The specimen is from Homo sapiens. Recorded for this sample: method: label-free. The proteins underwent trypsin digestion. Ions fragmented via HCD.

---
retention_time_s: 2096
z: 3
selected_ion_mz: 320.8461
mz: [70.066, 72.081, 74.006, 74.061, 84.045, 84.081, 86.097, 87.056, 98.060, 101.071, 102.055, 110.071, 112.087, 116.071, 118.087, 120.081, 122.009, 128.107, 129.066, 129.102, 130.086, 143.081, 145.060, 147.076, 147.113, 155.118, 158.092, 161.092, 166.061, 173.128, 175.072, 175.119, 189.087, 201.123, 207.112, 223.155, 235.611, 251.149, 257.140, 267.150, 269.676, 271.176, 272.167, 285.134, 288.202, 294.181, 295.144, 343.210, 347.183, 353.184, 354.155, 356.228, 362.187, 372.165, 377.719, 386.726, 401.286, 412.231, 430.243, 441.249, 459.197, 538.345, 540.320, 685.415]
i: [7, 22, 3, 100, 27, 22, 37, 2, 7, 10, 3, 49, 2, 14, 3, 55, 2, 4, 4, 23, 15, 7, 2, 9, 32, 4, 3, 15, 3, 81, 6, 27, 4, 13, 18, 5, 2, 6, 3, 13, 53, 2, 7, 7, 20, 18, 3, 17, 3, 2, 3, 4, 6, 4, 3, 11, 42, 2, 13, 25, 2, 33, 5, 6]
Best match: TSSFHLLR
Match probability: 99%
Modified residues: none | Molecular formula: C43H69N13O12 | Mass error: -2.5 ppm | Share of listed intensity explained: 56% | Bond coverage: 7 of 7 | Source protein: Proline-rich protein 12 (PRR12, Q9ULL5) | Taxon: Homo sapiens | Measured neutral mass: 959.516 Da | Stretches of unproven order: none
Peak labels:
74.06 a1
86.10 imm L/I
110.07 imm H
112.09 imm R-NH3
120.08 imm F
147.08 internal SS-CO
158.09 y1-NH3
161.09 a2
175.07 internal SS
175.12 y1
189.09 b2
223.16 internal HL-CO
251.15 internal HL
257.14 internal FH-CO
269.68 y4²⁺
271.18 y2-NH3
285.13 internal FH
288.20 y2
343.21 y5²⁺
354.16 internal SFH-H2O
372.17 internal SFH
377.72 y6-H2O²⁺
386.73 y6²⁺
401.29 y3
430.24 y7²⁺
459.20 internal SSFH
538.35 y4
685.42 y5